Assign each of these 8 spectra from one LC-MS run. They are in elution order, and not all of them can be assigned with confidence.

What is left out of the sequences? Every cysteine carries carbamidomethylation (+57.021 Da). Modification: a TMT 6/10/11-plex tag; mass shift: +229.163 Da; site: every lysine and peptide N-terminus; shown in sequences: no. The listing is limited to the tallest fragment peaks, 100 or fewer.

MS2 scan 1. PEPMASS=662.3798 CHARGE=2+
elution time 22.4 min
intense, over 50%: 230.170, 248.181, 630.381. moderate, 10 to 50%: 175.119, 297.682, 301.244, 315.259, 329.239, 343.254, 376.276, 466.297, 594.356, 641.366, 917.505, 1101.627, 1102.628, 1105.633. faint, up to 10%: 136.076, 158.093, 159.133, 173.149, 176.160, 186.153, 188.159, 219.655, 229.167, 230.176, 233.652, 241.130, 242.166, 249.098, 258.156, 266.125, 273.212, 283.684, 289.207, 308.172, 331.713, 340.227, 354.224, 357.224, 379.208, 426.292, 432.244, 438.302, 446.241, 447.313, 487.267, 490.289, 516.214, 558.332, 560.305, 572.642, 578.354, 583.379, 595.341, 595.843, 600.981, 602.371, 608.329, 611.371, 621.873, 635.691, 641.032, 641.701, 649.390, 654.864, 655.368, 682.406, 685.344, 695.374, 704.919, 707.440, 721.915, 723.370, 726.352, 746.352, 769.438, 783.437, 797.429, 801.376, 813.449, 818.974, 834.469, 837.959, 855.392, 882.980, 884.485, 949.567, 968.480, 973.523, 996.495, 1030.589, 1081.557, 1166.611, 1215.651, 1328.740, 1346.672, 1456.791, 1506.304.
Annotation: 230.170 is whole tag; 315.259 is a1; 343.254 is b1; 376.276 is y1; 426.292 is b2-CH4SO; 447.313 is y2; 490.289 is b2; 578.354 is y3; 611.371 is b4-CH4SO; 630.381 is prec-CH4SO++; 649.390 is y4; 682.406 is b5-CH4SO; 813.449 is b6-CH4SO; 834.469 is y6; 884.485 is b7-CH4SO; 917.505 is y7-CH4SO
What it could be:
  LM(ox)GQAMAK | 0.90
Modifications: oxidation on M2
Chemical formula: C51[13C]8H104N12[15N]2O15S2

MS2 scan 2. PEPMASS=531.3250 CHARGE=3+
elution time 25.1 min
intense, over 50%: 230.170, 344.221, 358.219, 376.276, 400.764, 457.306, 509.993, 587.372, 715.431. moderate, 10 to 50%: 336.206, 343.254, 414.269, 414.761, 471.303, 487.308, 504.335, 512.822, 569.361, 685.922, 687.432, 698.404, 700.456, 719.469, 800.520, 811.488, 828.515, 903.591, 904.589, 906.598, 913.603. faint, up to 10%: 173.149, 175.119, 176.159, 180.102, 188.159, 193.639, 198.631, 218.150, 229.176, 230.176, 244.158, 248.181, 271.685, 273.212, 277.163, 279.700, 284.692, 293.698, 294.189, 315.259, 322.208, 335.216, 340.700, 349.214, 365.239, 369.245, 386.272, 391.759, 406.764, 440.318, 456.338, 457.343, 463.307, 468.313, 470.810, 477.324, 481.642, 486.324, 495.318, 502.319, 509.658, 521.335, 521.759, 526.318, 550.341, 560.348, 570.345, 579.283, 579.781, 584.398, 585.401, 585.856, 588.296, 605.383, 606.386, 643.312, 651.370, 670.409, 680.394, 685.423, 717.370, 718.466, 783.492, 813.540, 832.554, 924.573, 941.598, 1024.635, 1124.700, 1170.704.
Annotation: 193.639 is b1++; 230.170 is whole tag; 244.158 is y2-NH3++; 284.692 is b3-H2O++; 293.698 is b3++; 349.214 is b4-H2O++; 358.219 is b4++; 376.276 is y1; 386.272 is b1; 414.761 is b5++; 457.343 is a2; 468.313 is b2-NH3; 471.303 is b6++; 486.324 is y2-H2O; 487.308 is y2-NH3; 504.335 is y2; 509.993 is prec-CH4SO+++; 569.361 is b3-NH3; 587.372 is y3-CH4SO; 651.370 is y3; 687.432 is a4; 698.404 is b4-NH3; 700.456 is y4-CH4SO; 715.431 is b4; 800.520 is a5; 811.488 is b5-NH3; 813.540 is y5-CH4SO; 828.515 is b5; 913.603 is a6; 924.573 is b6-NH3; 941.598 is b6; 1024.635 is b7-CH4SO
What it could be:
  RVTEIIM(ox)QK | 0.99
Modifications: oxidation on M7
Chemical formula: C64[13C]8H128N16[15N]2O19S

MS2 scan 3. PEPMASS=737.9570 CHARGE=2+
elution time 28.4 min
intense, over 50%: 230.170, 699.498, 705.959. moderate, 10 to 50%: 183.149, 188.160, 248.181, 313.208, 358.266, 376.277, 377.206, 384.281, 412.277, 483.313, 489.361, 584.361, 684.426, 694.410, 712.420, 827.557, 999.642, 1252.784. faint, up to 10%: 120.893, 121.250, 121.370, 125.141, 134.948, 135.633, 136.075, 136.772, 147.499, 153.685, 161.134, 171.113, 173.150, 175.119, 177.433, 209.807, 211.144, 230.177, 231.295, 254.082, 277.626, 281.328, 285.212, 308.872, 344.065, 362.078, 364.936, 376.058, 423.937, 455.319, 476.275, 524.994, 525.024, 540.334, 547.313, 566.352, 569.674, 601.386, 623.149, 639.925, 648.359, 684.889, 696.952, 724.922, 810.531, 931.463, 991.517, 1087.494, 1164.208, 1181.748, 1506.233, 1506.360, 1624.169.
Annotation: 230.170 is whole tag; 358.266 is y1-H2O; 376.277 is y1; 377.206 is b1; 412.277 is b2-CH4SO; 476.275 is b2; 483.313 is b3-CH4SO; 489.361 is y2; 547.313 is b3; 584.361 is b4-CH4SO; 648.359 is b4; 699.498 is y4; 705.959 is prec-CH4SO++; 712.420 is b5-CH4SO; 810.531 is y5-NH3; 827.557 is y5; 999.642 is y7
What it could be:
  M(ox)VATQPILK | 0.99
Modifications: oxidation on M1
Chemical formula: C61[13C]8H121N13[15N]2O17S

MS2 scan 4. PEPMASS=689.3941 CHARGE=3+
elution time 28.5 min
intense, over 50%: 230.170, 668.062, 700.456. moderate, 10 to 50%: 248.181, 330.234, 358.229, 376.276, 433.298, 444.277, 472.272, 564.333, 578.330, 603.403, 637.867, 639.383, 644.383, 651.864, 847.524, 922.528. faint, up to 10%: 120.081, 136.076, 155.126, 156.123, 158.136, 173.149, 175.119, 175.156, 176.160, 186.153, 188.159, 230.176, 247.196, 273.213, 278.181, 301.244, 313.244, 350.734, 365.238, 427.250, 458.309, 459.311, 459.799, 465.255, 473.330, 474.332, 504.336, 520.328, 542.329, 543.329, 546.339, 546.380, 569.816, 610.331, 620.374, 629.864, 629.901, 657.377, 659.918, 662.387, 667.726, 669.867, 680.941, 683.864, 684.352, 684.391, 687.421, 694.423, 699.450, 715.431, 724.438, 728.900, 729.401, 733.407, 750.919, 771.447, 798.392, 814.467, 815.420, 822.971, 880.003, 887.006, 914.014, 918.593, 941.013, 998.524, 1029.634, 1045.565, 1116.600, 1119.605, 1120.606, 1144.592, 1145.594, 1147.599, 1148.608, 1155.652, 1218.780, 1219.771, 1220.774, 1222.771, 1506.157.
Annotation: 120.081 is imm(F); 230.170 is whole tag; 330.234 is a1; 350.734 is y5++; 358.229 is b1; 376.276 is y1; 433.298 is y2; 444.277 is a2; 472.272 is b2; 546.380 is y3; 603.403 is y4; 610.331 is b6++; 659.918 is y8++; 668.062 is prec-CH4SO+++; 683.864 is b7++; 684.352 is b4-CH4SO; 700.456 is y5; 715.431 is y9-H2O++; 724.438 is y9++; 798.392 is b5-CH4SO; 847.524 is y6; 1155.652 is b6-CH4SO
What it could be:
  QNM(ox)ENKFPGLGK | 0.99
Modifications: oxidation on M3
Chemical formula: C83[13C]12H155N20[15N]3O25S

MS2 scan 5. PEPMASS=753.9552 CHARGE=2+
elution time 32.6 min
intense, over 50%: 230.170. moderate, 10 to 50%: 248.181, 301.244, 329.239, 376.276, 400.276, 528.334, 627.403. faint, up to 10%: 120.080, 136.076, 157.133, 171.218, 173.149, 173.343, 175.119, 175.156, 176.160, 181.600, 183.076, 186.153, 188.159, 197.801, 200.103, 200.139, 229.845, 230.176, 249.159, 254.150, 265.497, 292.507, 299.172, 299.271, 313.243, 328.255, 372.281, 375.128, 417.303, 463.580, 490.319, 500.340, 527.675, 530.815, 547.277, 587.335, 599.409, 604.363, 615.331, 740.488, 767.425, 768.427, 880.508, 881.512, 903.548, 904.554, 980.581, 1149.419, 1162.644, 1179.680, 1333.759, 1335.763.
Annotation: 136.076 is imm(Y); 200.103 is int AQ; 230.170 is whole tag; 299.172 is int AQV; 301.244 is a1; 329.239 is b1; 372.281 is a2; 376.276 is y1; 400.276 is b2; 490.319 is y2; 500.340 is a3; 528.334 is b3; 587.335 is y3-NH3; 599.409 is a4; 604.363 is y3; 627.403 is b4; 740.488 is b5; 767.425 is y4; 880.508 is y5; 903.548 is b6
What it could be:
  VAQVLYNNK | 0.99
Modifications: only the fixed ones
Chemical formula: C63[13C]8H117N15[15N]2O18

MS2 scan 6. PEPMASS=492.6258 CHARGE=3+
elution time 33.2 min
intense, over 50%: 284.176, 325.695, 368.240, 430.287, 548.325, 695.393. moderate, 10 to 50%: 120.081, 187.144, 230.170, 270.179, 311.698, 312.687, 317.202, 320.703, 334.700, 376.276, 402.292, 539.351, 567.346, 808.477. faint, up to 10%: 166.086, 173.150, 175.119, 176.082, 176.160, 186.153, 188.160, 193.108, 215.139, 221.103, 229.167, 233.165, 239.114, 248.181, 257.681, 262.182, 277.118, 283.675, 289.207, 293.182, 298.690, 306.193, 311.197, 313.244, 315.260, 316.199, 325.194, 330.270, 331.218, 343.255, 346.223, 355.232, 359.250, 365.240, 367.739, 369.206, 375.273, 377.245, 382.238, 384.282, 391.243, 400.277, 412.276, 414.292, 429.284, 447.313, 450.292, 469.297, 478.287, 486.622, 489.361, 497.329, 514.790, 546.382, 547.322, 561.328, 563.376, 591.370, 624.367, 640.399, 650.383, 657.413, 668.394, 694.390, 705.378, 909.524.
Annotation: 120.081 is imm(F); 187.144 is int TL-CO; 215.139 is int TL; 221.103 is int HT-H2O; 230.170 is whole tag; 239.114 is int HT; 284.176 is b3++; 289.207 is a1; 317.202 is b1; 325.695 is b4-H2O++; 334.700 is b4++; 359.250 is y1-NH3; 376.276 is y1; 382.238 is b5-H2O++; 391.243 is b5++; 402.292 is a2; 412.276 is b2-H2O; 430.287 is b2; 486.622 is prec-H2O+++; 514.790 is y7-H2O++; 539.351 is a3; 548.325 is y3; 567.346 is b3; 640.399 is a4; 650.383 is b4-H2O; 668.394 is b4; 695.393 is y4; 808.477 is y5; 909.524 is y6
What it could be:
  SIHTLFGDK | 0.75
  SLHTLFGDK | 0.20

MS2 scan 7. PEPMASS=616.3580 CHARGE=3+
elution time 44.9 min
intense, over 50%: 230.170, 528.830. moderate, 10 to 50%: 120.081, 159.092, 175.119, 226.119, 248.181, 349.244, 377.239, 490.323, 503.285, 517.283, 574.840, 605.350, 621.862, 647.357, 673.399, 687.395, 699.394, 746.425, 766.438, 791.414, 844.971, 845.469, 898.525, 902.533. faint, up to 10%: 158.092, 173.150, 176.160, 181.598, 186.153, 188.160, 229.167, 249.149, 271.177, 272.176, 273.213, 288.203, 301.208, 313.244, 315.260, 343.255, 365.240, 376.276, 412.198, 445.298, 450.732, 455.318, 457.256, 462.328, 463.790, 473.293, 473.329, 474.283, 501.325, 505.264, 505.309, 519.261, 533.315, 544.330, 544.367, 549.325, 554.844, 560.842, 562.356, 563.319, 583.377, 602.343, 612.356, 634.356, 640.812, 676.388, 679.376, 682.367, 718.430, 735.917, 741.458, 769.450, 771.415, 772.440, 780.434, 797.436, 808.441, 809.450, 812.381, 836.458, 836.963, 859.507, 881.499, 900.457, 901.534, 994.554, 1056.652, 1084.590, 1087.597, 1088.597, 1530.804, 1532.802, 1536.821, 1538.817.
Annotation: 120.081 is imm(F); 158.092 is y1-NH3; 159.092 is imm(W); 175.119 is y1; 226.119 is int PQ; 230.170 is whole tag; 271.177 is y2-NH3; 288.203 is y2; 349.244 is a1; 377.239 is b1; 412.198 is int PQW; 445.298 is int DK-CO; 455.318 is int KP; 457.256 is y3-NH3; 462.328 is a2; 473.293 is int DK; 474.283 is y3; 490.323 is b2; 528.830 is y6++; 544.330 is int ADK; 574.840 is b6++; 583.377 is int KPQ; 602.343 is y4; 605.350 is b3; 621.862 is y8++; 676.388 is b4; 679.376 is y9++; 682.367 is y5-NH3; 687.395 is b8++; 699.394 is y5; 735.917 is y10++; 780.434 is b9++; 791.414 is b5; 1056.652 is y6
What it could be:
  FLDADKPQWLR | 0.99
Modifications: only the fixed ones
Chemical formula: C81[13C]8H137N19[15N]2O21

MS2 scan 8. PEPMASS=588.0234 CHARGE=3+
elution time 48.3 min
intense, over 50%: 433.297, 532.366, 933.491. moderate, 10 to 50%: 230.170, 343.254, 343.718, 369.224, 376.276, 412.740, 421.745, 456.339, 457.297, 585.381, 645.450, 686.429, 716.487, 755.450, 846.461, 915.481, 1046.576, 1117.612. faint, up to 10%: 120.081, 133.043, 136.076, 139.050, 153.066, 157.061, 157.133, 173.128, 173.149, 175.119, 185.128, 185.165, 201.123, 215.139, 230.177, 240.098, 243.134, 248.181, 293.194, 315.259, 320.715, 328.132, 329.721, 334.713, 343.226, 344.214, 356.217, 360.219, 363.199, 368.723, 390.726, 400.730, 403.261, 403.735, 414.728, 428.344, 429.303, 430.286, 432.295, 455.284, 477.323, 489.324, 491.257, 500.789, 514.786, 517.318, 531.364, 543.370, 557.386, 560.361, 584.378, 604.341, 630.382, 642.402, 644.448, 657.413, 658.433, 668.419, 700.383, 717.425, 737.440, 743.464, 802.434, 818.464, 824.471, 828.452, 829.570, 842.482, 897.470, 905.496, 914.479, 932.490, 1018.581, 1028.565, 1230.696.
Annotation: 133.043 is imm(C(cam)); 157.133 is int IA-CO; 173.128 is int SI-CO; 185.128 is int IA; 201.123 is int SI; 215.139 is int LE-CO; 230.170 is whole tag; 243.134 is int LE; 315.259 is a1; 343.254 is b1; 376.276 is y1; 428.344 is a2; 433.297 is y2; 456.339 is b2; 532.366 is y3; 557.386 is a3; 585.381 is b3; 645.450 is y4; 658.433 is a4; 668.419 is b4-H2O; 686.429 is b4; 716.487 is y5; 818.464 is a5; 828.452 is b5-H2O; 829.570 is y6; 846.461 is b5; 905.496 is a6; 915.481 is b6-H2O; 933.491 is b6; 1018.581 is a7; 1028.565 is b7-H2O; 1046.576 is b7; 1117.612 is b8; 1230.696 is b9
What it could be:
  LLETCSIALVGK | 0.99
Modifications: only the fixed ones
Chemical formula: C73[13C]8H142N16[15N]2O22S

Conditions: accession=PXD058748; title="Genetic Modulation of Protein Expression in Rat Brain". Species sampled: Rattus norvegicus. Sample conditions: material: whole brain. Digestion: trypsin. Note that the data were acquired on Orbitrap Fusion with HCD fragmentation.